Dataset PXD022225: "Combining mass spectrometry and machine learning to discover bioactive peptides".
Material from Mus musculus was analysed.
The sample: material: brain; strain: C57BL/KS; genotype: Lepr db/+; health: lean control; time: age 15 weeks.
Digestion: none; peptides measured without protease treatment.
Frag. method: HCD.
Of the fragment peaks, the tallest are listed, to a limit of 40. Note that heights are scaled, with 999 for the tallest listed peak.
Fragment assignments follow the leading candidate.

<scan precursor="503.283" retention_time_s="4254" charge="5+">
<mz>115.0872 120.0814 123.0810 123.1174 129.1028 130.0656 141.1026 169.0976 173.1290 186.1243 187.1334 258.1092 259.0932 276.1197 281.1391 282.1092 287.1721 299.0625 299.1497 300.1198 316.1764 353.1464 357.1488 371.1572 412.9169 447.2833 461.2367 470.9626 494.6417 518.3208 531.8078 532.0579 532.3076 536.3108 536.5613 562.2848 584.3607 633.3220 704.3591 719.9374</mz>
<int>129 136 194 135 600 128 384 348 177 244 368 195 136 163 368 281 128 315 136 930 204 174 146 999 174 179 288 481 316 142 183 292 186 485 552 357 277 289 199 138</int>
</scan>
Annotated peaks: y2 +QE 276.1197, y4 +GK 461.2367, y5 +T 562.2848, y6 +A 633.3220, y7 +A 704.3591, b2 +AP 169.0976, b4 +SD 371.1572, y2-H2O 258.1092, y2-NH3 259.0932, b4-H2O 353.1464, a2 141.1026, PSD-H2O internal 282.1092, TGK internal 287.1721, PSD internal 300.1198, immonium F 120.0814
Potential peptides:
#1 APSDPRLRQFLQKSLAAATGKQE, 90%
Modifications: none
Share of listed intensity explained: 43%
Bonds covered: 7 of 22
Protein: Somatostatin (Sst, P60041)
Protein positions: 25-47
Taxon: Mus musculus
Precursor neutral mass: 2511.379 Da
Stretches of unproven order: A1-P2, S3-D4, P5-A16, G20-K21, Q22-E23